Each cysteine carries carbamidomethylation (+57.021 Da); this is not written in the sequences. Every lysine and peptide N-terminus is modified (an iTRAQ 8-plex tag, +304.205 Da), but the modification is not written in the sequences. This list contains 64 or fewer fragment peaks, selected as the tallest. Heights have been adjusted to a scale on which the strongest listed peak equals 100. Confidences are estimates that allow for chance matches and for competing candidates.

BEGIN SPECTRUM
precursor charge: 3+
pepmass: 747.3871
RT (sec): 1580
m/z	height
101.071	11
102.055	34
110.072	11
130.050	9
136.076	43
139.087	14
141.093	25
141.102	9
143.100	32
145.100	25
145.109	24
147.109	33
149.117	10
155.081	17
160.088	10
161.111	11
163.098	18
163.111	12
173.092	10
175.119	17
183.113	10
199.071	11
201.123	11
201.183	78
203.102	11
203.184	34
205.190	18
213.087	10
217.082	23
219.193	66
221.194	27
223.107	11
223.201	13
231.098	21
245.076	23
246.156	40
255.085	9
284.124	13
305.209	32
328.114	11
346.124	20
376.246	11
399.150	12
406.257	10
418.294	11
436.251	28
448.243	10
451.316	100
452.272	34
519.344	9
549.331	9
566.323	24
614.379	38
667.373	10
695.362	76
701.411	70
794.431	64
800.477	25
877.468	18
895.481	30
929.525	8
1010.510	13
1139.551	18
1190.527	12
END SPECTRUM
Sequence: FNEVTN(+0.98)EATEVSYK [near certain]
Modified residues: deamidation on N6; Elemental formula: C85[13C]14H154N22[15N]2O34; Precursor mass error: -3.3 ppm; Backbone bonds with an ion: 11 of 13
Assignments: E immonium = 102.06 | Y immonium = 136.08 | whole tag = 305.21 | internal-TN(+0.98)E-H2O = 328.11 | internal-TN(+0.98)E = 346.12 | y1 = 451.32 | b2 = 566.32 | y2 = 614.38 | a3 = 667.37 | b3 = 695.36 | y3 = 701.41 | b4 = 794.43 | y4 = 800.48 | b5-H2O = 877.47 | b5 = 895.48 | y5 = 929.53 | b6 = 1010.51 | b7 = 1139.55

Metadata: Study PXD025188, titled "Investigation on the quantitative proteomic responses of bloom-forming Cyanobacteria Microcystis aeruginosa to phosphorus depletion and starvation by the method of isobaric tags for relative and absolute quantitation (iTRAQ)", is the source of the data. The sample is from Microcystis aeruginosa. Recorded for this sample: strain: FACHB-905; material: cells; medium: BG-11 with varied phosphorus; time: 7 days; mixed conditions: phosphorus 5.4 mg/L (2 replicates), 0.054 mg/L (3 replicates), 0 mg/L (3 replicates); fraction: SCX fraction 5. Enzyme: trypsin. MS instrument: Q Exactive HF | fragmentation: HCD.